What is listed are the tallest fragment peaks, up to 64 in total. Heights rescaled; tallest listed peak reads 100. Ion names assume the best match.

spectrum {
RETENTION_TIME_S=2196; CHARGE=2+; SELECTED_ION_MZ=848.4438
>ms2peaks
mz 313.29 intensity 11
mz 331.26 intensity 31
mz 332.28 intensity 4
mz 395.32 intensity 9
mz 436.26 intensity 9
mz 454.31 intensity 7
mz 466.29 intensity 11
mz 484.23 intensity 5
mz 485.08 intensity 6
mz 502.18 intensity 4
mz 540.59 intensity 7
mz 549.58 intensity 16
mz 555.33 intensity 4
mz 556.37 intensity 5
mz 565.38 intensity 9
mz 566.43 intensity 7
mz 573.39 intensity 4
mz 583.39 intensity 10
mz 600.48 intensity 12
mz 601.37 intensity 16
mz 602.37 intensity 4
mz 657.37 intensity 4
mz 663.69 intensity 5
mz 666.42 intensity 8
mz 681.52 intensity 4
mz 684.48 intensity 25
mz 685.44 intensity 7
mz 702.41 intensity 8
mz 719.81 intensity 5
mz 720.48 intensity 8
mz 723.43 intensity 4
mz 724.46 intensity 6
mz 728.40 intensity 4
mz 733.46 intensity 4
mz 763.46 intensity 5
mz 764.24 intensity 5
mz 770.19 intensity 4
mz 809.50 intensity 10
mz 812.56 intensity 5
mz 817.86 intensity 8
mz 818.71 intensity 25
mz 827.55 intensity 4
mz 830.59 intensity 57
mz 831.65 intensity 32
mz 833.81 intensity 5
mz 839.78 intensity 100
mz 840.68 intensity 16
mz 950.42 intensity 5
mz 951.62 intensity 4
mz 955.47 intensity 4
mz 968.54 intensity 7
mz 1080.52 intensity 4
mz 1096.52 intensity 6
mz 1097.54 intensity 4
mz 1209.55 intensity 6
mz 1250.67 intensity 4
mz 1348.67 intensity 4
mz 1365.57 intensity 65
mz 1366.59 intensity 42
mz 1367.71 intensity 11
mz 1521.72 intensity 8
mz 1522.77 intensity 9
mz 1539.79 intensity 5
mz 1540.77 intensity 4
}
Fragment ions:
331.26: y2 +RR
583.39: y4 +HD
968.54: y8
485.08: y8(2+)
549.58: y9(2+) +E
719.81: y12(2+) +LVE
763.46: y13(2+) +S
728.40: b7
827.55: b8 +V
955.47: b9 +Q
1250.67: b12 +SAH
1365.57: b13 +D
1521.72: b14 +R
313.29: y2-H2O
565.38: y4-H2O
723.43: y6-H2O
724.46: y6-NH3
950.42: y8-H2O
1080.52: y9-NH3
1209.55: y10-NH3
809.50: b8-H2O
1096.52: b11-NH3
1348.67: b13-NH3
839.78: p-H2O(2+)
1366.59: b13 iso1
1522.77: b14 iso1
Call: VASLVEEVQSAHDRR, probability 99%
Calculated monoisotopic mass: 1694.8700 Da | Precursor mass error: +1.8 ppm | Share of listed intensity explained: 51%

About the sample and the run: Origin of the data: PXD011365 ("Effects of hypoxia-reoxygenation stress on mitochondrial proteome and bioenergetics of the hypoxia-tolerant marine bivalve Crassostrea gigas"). The material is from Magallana gigas. Sample details: material: gill mitochondria. Protein digestion was performed with trypsin. The technique used to fragment the peptides was CID. Fragment tolerance: 0.5 m/z.